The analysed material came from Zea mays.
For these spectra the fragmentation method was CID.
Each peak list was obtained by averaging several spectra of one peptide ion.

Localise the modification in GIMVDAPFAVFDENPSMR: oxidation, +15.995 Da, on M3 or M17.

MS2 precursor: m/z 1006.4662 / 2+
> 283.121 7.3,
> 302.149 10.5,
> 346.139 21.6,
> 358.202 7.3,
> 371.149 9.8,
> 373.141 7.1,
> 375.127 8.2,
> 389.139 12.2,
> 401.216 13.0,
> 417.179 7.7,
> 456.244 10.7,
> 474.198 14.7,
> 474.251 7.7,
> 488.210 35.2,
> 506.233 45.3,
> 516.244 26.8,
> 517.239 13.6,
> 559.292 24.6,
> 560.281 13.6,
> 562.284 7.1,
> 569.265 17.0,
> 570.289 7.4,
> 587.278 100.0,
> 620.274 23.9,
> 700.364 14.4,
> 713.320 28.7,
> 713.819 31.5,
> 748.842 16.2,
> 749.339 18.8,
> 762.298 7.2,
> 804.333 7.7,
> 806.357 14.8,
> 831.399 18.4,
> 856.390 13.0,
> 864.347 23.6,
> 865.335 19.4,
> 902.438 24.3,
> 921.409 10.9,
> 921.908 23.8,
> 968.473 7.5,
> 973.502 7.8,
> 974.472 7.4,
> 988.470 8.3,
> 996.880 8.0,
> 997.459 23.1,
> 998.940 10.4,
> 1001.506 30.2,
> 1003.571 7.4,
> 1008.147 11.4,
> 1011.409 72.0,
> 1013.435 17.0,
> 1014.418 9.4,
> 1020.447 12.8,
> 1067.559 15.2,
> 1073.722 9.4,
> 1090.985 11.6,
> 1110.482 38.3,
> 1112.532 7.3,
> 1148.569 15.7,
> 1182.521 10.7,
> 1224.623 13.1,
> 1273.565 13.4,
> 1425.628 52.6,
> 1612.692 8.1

The modification must be on M17, not on M3, to fit y(4) at 506.233, y(8) at 1011.409 and y(12) at 1425.628. The site of modification is M17; the peptide is GIMVDAPFAVFDENPSM(ox)R.

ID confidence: 99%
Assigned peaks: b(3) = 302.15, int MVD = 346.14, b(4) = 401.22, int MVDA = 417.18, y(4) = 506.23, b(5) = 516.24, b(5) M+1 = 517.24, a(6) = 559.29, b(6)-H2O = 569.27, b(6) = 587.28, y(5) = 620.27, y(12)++ = 713.32, y(12)++ M+1 = 713.82, y(13)++ = 748.84, y(13)++ M+1 = 749.34, y(14)++ = 806.36, b(8) = 831.40, y(7) = 864.35, b(9) = 902.44, y(16)++ = 921.41, y(16)++ M+1 = 921.91, a(10) = 973.50, precursor-H2O++ = 997.46, b(10) = 1001.51, y(8) = 1011.41, y(9) = 1110.48, b(11) = 1148.57, y(12) = 1425.63